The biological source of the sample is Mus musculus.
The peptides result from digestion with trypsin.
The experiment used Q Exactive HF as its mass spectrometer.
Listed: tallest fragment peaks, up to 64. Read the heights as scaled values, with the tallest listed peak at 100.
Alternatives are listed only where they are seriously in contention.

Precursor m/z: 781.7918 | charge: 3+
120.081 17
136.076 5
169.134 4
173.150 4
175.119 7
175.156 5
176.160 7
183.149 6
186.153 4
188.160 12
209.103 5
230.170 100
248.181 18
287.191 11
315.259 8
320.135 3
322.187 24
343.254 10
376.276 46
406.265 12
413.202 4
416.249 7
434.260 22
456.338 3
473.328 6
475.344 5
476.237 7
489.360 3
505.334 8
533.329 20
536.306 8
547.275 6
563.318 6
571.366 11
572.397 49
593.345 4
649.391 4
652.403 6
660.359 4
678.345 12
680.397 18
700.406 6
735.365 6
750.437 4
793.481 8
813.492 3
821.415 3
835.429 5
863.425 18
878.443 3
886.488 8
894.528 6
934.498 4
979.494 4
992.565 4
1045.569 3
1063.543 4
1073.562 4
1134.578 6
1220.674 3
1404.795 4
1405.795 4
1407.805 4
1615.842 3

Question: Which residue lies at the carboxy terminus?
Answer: K = lysine.

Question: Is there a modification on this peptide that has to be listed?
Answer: Yes, list a TMT 6/10/11-plex tag on the N-terminus, a TMT 6/10/11-plex tag on K8 and a TMT 6/10/11-plex tag on K14.

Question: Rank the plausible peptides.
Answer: (tmt)-GFVFITFK(tmt)EEDPVK(tmt)
Conf.: near certain

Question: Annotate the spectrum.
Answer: 376.28 is y1+, 475.34 is y2+, 572.40 is y3+, 287.19 is b1+, 434.26 is b2+, 533.33 is b3+, 680.40 is b4+, 793.48 is b5+, 894.53 is b6+, 886.49 is b11++, 416.25 is b2-H2O+, 406.27 is a2+, 505.33 is a3+, 652.40 is a4+, 120.08 is imm(F), 230.17 is whole tag

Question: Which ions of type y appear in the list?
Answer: y1, y2 and y3.

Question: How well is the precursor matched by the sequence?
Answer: The m/z calculates to 781.7904, so the error is +1.8 ppm.

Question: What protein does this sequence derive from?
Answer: Heterogeneous nuclear ribonucleoprotein A/B (Hnrnpab, Q99020), residues 201 to 214.

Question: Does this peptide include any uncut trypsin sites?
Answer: Yes, 1; the enzyme did not cut after K8.